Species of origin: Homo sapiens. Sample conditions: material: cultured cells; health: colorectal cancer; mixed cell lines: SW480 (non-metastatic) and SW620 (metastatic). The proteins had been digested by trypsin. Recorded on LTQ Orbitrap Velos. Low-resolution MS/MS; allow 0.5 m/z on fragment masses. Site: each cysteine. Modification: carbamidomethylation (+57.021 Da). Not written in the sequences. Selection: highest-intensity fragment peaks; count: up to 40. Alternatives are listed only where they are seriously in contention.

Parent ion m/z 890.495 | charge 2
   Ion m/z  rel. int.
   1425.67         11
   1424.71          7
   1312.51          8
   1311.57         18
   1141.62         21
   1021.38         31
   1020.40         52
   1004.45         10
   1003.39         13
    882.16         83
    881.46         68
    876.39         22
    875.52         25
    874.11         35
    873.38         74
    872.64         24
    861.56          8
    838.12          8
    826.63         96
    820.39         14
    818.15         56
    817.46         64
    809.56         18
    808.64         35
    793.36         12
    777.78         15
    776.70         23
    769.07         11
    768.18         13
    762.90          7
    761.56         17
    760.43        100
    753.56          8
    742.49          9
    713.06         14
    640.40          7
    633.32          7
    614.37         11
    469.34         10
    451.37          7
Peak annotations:
y6: 760.43
y7: 875.52
y9: 1141.62
y11: 1311.57
y12: 1424.71
y12(2+): 713.06
b4: 469.34
b9: 1020.40
b13(2+): 753.56
b14(2+): 817.46
y6-H2O: 742.49
y13-H2O(2+): 768.18
b4-H2O: 451.37
b7 or y13(2+): 776.70
precursor-H2O(2+): 881.46
y6 13C: 761.56
b9 13C: 1021.38
y11 13C: 1312.51
Plausible peptides:
#1 NIKLGIHEDSQNRKK: 99%
PTMs: none; Theoretical neutral mass: 1778.9751 Da; Intensity explained: 46%; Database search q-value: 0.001; Protein: Heat shock protein HSP 90-alpha (HSP90AA1, P07900); Protein positions: 444-458; Protein's organism: Homo sapiens; Observed mass: 1778.975 Da; Stretches of unproven order: N1-K3, G5-I6, H7-E8, S10-R13